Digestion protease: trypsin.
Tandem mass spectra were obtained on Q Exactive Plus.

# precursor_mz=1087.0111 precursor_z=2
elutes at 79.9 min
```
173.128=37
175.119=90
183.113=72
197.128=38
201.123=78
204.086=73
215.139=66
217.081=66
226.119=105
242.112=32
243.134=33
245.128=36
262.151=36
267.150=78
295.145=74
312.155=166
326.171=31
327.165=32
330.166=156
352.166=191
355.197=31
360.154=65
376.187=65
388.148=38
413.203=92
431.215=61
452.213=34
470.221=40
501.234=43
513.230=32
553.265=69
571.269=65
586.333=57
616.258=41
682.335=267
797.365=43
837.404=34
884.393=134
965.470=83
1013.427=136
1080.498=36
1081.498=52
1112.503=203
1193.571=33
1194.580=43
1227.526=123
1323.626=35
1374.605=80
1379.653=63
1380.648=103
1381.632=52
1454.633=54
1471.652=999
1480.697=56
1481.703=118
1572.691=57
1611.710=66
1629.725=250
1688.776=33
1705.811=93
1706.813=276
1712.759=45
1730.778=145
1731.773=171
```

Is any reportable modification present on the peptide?
Yes. Reportable: carbamidomethylation on C17.

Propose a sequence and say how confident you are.
ISELTGTPFDVESDSFC[+57.0215]LR (99%)

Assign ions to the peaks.
a2+ at 173.128 | y1+ at 175.119 | b2-H2O+ at 183.113 | int. LT-H2O at 197.128 | b2+ at 201.123 | int. LT at 215.139 | int. SE at 217.081 | int. EL at 243.134 | int. PF at 245.128 | b3-H2O+ at 312.155 | b3+ at 330.166 | int. PFD at 360.154 | y3-NH3+ at 431.215 | y5+ at 682.335 | y6+ at 797.365 | y7+ at 884.393 | y8+ at 1013.427 | y9+ at 1112.503 | y10+ at 1227.526 | y11+ at 1374.605 | y12-NH3+ at 1454.633 | y12+ at 1471.652 | y13+ at 1572.691 | y14-H2O+ at 1611.710 | y14+ at 1629.725 | y15-H2O+ at 1712.759 | y15+ at 1730.778 | y15+ iso1 at 1731.773

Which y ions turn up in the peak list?
y1, y5, y6, y7, y8, y9, y10, y11, y12, y13, y14 and y15.

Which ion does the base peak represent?
Assignment for m/z 1471.652: y12+, i.e. the last 12 residues (PFDVESDSFCLR), charge 1+.

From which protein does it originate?
Glucagon-like peptide 1 receptor (JEQ12_010328, A0A835ZPZ8), residues 1359 to 1377 (shared; other genes: 1).

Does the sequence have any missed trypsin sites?
No missed cleavages.